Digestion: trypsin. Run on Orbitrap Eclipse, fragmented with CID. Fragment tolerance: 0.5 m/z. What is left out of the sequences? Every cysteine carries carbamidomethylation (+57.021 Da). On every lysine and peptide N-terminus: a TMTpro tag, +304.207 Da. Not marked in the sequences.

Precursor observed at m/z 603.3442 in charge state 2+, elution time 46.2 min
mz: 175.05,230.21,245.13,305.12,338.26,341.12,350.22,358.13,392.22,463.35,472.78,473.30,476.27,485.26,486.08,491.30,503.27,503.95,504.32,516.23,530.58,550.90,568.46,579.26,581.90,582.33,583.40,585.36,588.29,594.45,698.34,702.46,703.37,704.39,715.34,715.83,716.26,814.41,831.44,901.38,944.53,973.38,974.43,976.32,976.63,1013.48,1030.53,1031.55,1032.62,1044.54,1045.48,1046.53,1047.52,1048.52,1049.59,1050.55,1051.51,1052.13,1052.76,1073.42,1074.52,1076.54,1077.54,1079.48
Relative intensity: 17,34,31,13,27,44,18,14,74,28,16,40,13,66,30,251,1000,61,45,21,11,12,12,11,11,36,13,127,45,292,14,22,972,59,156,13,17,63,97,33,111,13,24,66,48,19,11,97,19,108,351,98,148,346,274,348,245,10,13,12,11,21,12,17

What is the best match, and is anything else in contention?
SVPDQISR (confidence 0.99)

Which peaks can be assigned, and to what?
ion	m/z
y1	175.05
y2-NH3	245.13
b1	392.22
a2	463.35
b2-H2O	473.30
y4-H2O	485.26
b2	491.30
y4	503.27
b3	588.29
prec-H2O²⁺	594.45
b4	703.37
b4 isotope	704.39
y6	715.34
b5	831.44
b6	944.53
b7	1031.55
b7 isotope	1032.62